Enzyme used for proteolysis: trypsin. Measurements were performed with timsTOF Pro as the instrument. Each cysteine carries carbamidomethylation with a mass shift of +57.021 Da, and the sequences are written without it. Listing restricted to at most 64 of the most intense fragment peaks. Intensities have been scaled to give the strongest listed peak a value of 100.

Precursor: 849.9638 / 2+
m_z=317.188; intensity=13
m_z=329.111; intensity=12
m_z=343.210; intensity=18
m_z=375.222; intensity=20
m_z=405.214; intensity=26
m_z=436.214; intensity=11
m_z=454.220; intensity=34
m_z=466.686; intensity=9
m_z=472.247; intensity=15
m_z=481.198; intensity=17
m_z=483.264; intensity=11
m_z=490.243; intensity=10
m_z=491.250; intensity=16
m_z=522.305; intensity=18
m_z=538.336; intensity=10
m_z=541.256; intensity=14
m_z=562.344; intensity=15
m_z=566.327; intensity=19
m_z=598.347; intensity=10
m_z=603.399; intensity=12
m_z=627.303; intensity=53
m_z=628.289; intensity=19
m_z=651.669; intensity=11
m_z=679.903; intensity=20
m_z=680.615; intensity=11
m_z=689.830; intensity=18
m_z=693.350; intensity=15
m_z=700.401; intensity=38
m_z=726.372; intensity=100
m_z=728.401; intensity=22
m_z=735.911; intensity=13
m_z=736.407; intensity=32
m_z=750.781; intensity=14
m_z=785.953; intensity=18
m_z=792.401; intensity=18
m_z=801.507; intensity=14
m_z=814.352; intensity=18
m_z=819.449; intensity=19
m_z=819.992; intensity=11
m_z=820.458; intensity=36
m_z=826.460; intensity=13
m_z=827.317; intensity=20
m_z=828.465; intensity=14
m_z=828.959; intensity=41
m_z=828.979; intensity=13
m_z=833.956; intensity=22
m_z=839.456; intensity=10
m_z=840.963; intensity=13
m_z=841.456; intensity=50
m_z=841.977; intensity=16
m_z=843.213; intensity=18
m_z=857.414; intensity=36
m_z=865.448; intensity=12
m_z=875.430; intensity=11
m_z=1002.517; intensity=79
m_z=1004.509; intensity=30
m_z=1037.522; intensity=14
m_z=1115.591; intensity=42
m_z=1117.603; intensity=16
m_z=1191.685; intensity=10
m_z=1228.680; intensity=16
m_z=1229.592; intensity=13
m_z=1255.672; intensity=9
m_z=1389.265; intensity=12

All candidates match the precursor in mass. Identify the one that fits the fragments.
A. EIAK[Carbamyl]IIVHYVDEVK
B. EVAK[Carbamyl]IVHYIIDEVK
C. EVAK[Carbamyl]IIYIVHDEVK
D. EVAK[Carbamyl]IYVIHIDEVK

Selected: C, EVAK[Carbamyl]IIYIVHDEVK. The b and y ions that match come to 3 for A, 7 for B, 10 for C and 6 for D.

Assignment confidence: 90%
Interpreted peaks: 375.222 y3; 454.220 b4-NH3; 481.198 int VHDE; 490.243 y4; 566.327 b5-H2O; 627.303 y5; 700.401 y11++; 726.372 y6; 735.911 y12++; 839.456 y7; 840.963 parent-H2O++; 841.456 parent-NH3++; 1002.517 y8; 1115.591 y9; 1191.685 b10-H2O; 1228.680 y10